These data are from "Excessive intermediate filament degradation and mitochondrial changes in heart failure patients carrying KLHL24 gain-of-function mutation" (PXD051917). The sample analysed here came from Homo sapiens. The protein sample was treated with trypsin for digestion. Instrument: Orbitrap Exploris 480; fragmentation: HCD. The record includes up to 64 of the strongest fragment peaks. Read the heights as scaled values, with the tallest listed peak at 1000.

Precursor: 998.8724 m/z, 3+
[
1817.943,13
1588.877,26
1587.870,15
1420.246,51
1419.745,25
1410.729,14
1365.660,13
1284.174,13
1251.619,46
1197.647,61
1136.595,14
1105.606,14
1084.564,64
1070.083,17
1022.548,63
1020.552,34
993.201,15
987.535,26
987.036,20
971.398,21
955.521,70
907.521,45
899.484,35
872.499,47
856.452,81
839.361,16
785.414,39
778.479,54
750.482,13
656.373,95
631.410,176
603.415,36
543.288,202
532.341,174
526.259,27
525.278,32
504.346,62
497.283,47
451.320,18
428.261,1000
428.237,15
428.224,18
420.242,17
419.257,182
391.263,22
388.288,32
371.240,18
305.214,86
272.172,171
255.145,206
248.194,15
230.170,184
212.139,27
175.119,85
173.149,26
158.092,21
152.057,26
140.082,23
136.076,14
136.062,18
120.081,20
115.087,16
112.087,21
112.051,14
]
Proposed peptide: (tmtpro)-NLVFEDNDNK(tmtpro)LEVAELN(deam)GVPR
Match confidence: very high, 99%
PTMs: a TMTpro tag on the N-terminus, a TMTpro tag on K10 and deamidation on N17; Chemical formula: C119[13C]14H214N30[15N]4O43; Monoisotopic mass: 2993.5955 Da; Precursor mass error: -0.0 ppm; Species: Homo sapiens; Observed mass: 2993.595 Da
Ions assigned:
428.261 → y4
255.145 → y2-NH3
543.288 → y5
419.257 → b1
631.410 → b3
532.341 → b2
272.172 → y2
656.373 → y6
305.214 → whole tag
175.119 → y1
856.452 → y8
955.521 → y9
1084.564 → y10
1022.548 → b6
504.346 → a2
1197.647 → y11
778.479 → b4
872.499 → y13 2+
1251.619 → b8
907.521 → b5
785.414 → y7
603.415 → a3
899.484 → b10 2+
1020.552 → b12 2+
526.259 → y5-NH3
987.535 → y15 2+ isotope
391.263 → a1
112.087 → Imm-R-NH3
158.092 → y1-NH3
120.081 → Imm-F
987.036 → y15 2+
371.240 → y3
1070.083 → b13 2+
993.201 → p-NH3 3+
1136.595 → b7
1105.606 → b14 2+
1284.174 → b17 2+
1365.660 → b9
750.482 → a4